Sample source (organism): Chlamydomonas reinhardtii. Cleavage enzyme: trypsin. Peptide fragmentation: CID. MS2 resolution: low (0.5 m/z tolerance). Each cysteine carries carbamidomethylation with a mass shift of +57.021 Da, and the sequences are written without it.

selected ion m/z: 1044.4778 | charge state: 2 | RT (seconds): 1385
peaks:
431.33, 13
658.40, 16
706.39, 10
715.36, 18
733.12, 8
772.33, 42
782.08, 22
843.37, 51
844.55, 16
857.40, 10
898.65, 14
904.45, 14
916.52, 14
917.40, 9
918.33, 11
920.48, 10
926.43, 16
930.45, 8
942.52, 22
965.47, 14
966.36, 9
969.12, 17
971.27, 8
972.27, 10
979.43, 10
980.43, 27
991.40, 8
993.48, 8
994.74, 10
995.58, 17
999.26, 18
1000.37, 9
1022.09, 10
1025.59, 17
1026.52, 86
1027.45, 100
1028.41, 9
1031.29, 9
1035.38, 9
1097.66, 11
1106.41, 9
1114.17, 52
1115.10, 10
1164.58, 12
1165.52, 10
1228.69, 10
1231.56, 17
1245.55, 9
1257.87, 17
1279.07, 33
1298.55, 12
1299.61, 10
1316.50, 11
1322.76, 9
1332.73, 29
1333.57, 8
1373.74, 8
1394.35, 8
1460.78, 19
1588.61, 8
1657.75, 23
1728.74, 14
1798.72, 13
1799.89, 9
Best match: GAGGEQQQTCEVAGGGAVAAGGR
Confidence in the match: 99%
Modifications: only the fixed ones
Monoisotopic mass: 2086.9450 Da
Precursor mass error: -1.9 ppm
Bonds covered: 12 of 22
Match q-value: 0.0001
Observed mass: 2086.941 Da
Peak annotations:
  843.37 y11+
  772.33 y10+
  1332.73 y15+
  980.43 y21++
  1657.75 b18+
  942.52 y12+
  1460.78 y16+
  715.36 y9+
  1231.56 y14+
  844.55 y11+ isotope
  658.40 y8+
  1728.74 b19+
  431.33 y5+
  1298.55 b13-H2O+
  1316.50 b13+
  857.40 b9+
  1299.61 b13-H2O+ isotope
  1035.38 p-H2O++
  1245.55 b12+
  1333.57 y15+ isotope
  1588.61 y17+
  1373.74 b14+